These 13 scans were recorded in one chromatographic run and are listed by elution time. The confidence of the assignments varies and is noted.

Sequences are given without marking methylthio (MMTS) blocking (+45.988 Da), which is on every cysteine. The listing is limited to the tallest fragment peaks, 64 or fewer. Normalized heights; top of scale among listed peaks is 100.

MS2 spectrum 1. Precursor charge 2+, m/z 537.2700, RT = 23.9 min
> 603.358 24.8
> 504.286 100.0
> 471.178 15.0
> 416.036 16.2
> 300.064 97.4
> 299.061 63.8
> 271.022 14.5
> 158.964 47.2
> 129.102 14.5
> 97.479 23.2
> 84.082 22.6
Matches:
- [Gln->pyro-Glu]-QSTGNVGSGRK, 0.60
Fragment annotation: 84.082 is immonium K-NH3, 129.102 is y1-H2O, 471.178 is b5, 504.286 is y5, 603.358 is y6

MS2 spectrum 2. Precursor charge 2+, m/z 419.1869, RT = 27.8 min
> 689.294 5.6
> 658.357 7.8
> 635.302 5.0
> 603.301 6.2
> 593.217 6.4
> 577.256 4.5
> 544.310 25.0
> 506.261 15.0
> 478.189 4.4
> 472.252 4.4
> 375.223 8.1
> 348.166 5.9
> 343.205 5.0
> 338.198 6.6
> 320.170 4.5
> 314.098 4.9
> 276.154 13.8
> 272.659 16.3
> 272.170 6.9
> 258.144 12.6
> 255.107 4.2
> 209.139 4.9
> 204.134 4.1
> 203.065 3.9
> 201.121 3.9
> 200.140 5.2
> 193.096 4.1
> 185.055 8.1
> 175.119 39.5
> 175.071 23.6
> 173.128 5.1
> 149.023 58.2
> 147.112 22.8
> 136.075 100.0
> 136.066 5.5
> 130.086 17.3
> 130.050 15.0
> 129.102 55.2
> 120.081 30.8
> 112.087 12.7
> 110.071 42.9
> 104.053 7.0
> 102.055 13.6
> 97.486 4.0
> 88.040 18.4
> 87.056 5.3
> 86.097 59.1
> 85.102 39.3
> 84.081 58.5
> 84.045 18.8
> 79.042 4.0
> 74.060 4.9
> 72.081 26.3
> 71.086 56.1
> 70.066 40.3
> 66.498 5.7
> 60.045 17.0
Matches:
- DSEMVEK, 0.90
Backbone bonds with an ion: 5 of 6
Taxon: Saccharomyces cerevisiae
Fragment annotation: 60.045 is immonium S, 72.081 is immonium V, 84.045 is immonium E-H2O, 84.081 is immonium K-NH3, 88.040 is a1, 102.055 is immonium E, 104.053 is immonium M, 129.102 is y1-H2O, 130.086 is y1-NH3, 147.112 is y1, 175.071 is a2, 185.055 is b2-H2O, 203.065 is b2, 258.144 is y2-H2O, 276.154 is y2, 314.098 is b3-H2O, 375.223 is y3, 506.261 is y4, 635.302 is y5

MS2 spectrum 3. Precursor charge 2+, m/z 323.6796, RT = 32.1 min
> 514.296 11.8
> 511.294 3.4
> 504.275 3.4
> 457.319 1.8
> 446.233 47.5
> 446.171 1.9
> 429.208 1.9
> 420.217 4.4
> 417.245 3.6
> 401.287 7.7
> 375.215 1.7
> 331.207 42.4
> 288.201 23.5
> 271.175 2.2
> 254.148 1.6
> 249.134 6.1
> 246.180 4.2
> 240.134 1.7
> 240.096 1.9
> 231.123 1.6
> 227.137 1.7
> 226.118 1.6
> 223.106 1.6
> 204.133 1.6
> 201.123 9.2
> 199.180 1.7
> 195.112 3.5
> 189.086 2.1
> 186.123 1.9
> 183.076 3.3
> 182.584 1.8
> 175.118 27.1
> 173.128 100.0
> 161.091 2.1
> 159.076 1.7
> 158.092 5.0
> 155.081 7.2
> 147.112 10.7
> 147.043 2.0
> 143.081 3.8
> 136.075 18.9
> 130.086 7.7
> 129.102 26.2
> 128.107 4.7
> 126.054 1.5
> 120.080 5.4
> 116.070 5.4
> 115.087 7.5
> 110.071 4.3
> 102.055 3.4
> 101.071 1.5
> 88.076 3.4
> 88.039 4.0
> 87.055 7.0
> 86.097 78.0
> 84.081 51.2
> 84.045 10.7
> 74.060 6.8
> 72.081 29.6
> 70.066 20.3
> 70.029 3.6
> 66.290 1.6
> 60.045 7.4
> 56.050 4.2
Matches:
- LSGNGAK, 0.25
Fragment annotation: 60.045 is immonium S, 84.081 is immonium K-NH3, 86.097 is immonium L/I, 87.055 is immonium N, 129.102 is y1-H2O, 130.086 is y1-NH3, 147.112 is y1, 173.128 is a2, 195.112 is y4²⁺, 201.123 is b2, 240.134 is b3-H2O, 429.208 is b5, 446.233 is y5

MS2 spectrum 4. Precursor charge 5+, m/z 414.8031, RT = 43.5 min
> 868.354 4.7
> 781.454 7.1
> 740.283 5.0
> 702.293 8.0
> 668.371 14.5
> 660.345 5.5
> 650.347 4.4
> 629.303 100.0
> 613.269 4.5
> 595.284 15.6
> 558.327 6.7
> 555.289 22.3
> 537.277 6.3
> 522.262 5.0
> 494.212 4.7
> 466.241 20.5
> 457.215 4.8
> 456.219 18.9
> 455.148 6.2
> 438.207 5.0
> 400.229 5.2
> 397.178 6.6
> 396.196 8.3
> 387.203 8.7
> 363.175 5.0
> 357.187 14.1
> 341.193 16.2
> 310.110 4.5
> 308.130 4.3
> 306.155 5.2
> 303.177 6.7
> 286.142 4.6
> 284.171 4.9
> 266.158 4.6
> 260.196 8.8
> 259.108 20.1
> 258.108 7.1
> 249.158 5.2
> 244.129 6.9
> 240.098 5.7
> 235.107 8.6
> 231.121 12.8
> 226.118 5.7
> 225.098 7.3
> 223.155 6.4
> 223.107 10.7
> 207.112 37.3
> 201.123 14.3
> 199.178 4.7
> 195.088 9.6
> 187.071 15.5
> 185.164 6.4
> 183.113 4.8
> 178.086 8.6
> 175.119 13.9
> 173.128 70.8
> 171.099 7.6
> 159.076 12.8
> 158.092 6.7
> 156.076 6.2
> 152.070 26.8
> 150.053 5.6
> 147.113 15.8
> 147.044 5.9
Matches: none found

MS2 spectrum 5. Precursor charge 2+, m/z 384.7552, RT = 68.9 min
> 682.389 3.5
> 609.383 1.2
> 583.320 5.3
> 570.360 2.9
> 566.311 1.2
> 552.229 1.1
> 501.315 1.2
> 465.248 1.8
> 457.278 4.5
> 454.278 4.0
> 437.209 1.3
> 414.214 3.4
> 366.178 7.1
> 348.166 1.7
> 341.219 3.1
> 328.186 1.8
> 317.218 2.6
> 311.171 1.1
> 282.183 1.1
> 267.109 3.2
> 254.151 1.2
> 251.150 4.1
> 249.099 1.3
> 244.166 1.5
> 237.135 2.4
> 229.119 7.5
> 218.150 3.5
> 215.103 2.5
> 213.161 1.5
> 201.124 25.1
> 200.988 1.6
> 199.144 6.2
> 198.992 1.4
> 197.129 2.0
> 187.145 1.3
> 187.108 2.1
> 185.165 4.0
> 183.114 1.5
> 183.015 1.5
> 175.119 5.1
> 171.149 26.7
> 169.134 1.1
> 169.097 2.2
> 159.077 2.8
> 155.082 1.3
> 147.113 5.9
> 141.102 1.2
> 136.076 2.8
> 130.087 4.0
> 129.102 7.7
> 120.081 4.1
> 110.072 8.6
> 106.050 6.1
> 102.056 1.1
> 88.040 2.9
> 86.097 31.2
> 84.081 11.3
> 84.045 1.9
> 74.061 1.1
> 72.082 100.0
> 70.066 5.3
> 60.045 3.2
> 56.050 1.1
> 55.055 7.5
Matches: unidentified

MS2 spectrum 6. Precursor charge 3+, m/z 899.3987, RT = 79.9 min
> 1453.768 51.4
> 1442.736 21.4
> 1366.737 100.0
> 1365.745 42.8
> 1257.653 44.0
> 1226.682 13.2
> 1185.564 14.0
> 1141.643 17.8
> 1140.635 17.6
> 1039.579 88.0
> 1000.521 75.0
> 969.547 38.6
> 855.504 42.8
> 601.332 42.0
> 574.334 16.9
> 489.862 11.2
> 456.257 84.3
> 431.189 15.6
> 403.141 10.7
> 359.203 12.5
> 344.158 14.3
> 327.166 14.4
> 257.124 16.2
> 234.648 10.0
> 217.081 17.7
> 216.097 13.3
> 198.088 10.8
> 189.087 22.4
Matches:
- SEGETSEDEDEFDEKNPAIVQTAR, 0.90
Backbone bonds with an ion: 6 of 23
Taxon: Saccharomyces cerevisiae
Fragment annotation: 189.087 is a2, 217.081 is b2, 403.141 is b4, 574.334 is y5, 855.504 is y8, 969.547 is y9, 1226.682 is y11

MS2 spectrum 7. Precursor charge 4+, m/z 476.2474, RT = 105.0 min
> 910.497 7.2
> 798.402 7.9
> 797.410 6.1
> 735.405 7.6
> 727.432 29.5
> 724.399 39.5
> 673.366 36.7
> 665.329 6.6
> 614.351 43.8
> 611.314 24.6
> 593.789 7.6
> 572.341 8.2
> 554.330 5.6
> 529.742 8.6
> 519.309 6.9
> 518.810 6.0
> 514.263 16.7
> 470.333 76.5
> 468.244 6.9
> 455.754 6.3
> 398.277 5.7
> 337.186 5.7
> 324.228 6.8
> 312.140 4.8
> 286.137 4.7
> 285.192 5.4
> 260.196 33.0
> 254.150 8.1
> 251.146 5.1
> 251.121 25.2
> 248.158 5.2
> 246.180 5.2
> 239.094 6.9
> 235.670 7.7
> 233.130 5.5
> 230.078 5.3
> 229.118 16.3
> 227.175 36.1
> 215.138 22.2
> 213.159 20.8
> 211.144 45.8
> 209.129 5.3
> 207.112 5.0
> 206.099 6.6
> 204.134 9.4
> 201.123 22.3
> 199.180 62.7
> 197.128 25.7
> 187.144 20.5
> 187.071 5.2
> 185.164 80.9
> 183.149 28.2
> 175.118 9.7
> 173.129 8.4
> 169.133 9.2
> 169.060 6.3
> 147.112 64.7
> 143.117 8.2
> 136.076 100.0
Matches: unassigned

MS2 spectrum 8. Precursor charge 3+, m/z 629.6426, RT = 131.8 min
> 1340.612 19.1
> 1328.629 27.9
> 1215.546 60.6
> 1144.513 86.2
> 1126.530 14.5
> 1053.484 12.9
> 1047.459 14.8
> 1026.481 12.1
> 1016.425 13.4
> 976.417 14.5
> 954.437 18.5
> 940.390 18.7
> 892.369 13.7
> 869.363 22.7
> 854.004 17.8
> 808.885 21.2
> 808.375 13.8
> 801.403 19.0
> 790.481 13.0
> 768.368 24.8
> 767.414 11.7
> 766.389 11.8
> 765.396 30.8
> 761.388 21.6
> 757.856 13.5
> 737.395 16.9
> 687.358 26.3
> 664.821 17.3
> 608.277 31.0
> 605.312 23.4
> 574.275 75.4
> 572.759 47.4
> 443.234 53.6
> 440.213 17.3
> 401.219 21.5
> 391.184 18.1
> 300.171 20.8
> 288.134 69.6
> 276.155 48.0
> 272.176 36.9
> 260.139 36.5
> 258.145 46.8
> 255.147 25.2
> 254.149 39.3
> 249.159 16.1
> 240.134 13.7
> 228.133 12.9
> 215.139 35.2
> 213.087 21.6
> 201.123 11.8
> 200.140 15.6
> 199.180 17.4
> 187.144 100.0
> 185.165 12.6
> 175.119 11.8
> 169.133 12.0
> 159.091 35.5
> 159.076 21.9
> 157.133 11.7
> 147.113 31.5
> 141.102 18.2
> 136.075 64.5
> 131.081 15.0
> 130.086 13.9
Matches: no peptide assigned

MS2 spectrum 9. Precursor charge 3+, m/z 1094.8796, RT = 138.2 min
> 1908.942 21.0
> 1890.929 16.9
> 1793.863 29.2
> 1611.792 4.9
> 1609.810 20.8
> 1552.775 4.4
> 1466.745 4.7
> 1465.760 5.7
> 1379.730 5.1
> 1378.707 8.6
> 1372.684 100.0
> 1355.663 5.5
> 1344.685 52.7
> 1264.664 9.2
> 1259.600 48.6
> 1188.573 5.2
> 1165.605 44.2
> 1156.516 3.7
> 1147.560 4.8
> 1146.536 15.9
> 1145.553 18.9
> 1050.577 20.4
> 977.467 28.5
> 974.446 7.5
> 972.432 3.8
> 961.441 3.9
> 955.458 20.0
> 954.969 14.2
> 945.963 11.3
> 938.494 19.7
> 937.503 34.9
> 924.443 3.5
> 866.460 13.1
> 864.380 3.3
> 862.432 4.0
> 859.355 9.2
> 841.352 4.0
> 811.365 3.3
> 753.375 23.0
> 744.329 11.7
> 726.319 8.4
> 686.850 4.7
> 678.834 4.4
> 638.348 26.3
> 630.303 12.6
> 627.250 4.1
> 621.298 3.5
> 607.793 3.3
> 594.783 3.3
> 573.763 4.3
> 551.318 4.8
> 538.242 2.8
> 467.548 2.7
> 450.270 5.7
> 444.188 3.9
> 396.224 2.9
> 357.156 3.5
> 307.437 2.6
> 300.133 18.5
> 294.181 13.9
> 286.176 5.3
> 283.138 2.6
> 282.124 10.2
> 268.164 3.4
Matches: no reliable match

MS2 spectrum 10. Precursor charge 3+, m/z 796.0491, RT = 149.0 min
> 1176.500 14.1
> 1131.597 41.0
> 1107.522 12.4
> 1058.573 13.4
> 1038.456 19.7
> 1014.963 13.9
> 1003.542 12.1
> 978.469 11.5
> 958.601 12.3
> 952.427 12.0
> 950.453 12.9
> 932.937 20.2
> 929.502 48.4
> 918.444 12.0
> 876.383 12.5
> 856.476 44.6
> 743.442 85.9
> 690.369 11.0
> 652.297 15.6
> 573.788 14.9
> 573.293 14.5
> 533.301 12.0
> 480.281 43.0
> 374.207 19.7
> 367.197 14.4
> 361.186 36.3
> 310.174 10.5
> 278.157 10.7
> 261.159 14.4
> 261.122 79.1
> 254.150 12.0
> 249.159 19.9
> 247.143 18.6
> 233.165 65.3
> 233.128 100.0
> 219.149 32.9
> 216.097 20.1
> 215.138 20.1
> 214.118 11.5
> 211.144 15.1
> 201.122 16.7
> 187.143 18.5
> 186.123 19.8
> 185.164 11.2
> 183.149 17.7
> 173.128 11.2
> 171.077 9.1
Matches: no confident match

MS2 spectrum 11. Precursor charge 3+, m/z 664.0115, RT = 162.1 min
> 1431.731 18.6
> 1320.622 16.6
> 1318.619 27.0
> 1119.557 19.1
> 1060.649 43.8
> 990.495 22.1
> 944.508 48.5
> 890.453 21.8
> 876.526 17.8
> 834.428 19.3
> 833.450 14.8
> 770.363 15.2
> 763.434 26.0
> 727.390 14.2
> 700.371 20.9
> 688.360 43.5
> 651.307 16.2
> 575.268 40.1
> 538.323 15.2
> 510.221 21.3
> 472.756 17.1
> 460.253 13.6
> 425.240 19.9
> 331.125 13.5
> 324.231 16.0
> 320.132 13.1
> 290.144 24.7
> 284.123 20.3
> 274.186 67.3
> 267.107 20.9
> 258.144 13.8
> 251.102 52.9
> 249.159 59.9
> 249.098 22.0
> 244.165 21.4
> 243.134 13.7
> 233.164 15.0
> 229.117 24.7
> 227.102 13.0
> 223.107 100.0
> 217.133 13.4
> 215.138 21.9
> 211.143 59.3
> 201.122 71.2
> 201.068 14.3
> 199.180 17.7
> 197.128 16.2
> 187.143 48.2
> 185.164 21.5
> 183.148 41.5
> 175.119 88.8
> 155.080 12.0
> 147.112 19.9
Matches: unassigned

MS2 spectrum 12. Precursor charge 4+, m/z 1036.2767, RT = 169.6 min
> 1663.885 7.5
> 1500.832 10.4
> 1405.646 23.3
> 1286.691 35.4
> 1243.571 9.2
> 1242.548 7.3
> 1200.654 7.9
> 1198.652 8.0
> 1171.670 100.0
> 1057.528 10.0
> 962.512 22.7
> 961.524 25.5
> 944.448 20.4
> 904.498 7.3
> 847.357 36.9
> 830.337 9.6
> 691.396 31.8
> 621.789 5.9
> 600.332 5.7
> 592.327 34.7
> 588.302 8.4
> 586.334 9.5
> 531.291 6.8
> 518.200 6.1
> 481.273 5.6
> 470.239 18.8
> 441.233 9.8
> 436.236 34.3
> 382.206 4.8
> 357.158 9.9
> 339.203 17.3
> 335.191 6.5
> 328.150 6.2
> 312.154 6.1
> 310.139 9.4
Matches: no reliable match

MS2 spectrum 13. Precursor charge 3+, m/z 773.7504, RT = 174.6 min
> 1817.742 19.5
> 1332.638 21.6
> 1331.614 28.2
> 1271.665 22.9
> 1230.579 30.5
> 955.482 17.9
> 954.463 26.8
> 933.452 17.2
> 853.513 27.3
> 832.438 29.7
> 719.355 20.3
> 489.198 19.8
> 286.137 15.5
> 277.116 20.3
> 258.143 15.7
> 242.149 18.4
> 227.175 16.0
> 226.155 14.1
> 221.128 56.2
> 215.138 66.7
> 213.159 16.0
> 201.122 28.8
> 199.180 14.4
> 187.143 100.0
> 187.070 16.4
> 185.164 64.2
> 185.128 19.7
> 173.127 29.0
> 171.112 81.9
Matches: not identified

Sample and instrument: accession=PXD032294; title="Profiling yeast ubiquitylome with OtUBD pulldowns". Sample source (organism): Saccharomyces cerevisiae. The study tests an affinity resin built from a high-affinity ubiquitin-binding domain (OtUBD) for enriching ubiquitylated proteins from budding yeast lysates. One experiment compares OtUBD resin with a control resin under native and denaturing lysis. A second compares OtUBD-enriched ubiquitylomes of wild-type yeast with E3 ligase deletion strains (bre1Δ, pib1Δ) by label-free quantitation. Sample conditions: material: whole cell lysate, affinity pulldown eluate; medium: YPD; time: mid-exponential phase. Protease used: trypsin. Source instrument: Q Exactive.